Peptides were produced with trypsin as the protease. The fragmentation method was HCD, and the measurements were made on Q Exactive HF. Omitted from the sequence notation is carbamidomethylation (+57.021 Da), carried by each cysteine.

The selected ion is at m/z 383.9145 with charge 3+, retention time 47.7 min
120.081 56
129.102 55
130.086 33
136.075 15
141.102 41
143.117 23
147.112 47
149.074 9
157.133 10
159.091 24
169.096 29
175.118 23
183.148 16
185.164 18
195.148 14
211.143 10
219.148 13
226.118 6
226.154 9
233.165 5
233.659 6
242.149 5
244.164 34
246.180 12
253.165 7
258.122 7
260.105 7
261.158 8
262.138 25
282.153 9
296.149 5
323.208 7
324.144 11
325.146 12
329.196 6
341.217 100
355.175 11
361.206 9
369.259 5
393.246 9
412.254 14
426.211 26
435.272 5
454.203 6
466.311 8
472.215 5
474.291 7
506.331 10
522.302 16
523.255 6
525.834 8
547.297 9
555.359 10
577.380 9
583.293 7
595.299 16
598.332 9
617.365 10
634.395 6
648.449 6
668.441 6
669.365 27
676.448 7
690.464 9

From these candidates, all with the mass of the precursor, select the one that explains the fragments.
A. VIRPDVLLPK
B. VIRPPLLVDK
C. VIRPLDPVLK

B, sequence VIRPPLLVDK. b and y ions matched to peaks: 6 for A, 9 for B and 5 for C.

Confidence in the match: very strong
Labelled peaks:
y(1)-H2O	129.10
y(1)	147.11
y(1)-NH3	130.09
y(2)	262.14
a(2)	185.16
b(2)-H2O	195.15
y(3)	361.21
b(4)	466.31
y(9)^2	525.83
b(6)	676.45
y(4)	474.29
a(6)	648.45
b(4)^2	233.66
b(3)	369.26